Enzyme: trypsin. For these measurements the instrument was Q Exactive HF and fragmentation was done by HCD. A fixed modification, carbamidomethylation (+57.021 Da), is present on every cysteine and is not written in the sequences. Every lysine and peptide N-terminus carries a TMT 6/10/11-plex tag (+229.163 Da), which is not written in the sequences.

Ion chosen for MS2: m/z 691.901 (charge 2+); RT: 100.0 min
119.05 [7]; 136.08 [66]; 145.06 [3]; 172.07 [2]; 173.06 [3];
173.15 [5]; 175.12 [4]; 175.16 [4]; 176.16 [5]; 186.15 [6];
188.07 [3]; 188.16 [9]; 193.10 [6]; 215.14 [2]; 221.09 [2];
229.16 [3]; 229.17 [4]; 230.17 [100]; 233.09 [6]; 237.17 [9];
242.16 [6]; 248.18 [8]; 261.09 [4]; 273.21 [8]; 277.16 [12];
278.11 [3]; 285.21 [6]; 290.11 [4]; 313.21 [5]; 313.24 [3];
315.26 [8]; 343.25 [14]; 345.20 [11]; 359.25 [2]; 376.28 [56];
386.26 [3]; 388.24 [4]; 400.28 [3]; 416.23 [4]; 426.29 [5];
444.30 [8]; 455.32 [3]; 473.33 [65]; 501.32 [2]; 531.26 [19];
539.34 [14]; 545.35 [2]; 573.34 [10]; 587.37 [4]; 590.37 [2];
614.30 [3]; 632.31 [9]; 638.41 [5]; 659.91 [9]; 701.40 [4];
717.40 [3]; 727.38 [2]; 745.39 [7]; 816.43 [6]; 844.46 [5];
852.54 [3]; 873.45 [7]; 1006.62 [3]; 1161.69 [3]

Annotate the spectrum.
230.17 -> cleaved tag, 136.08 -> Y immonium, 376.28 -> y1, 531.26 -> b3, 539.34 -> y2, 345.20 -> b1, 632.31 -> b4, 745.39 -> b5, 638.41 -> y3, 844.46 -> b6, 416.23 -> b2, 388.24 -> a2, 614.30 -> b4-18, 852.54 -> y5, 717.40 -> a5, 359.25 -> y1-17, 727.38 -> b5-18

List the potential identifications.
DADTLVYK
Confidence: 99%

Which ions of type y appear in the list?
y1, y2, y3 and y5.

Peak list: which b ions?
b1, b2, b3, b4, b5 and b6.

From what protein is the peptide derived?
Thioredoxin domain-containing protein (EHUX00137_LOCUS10093, A0A7S3RXP6), residues 494 to 501; the same sequence is also encoded elsewhere (other genes: 1).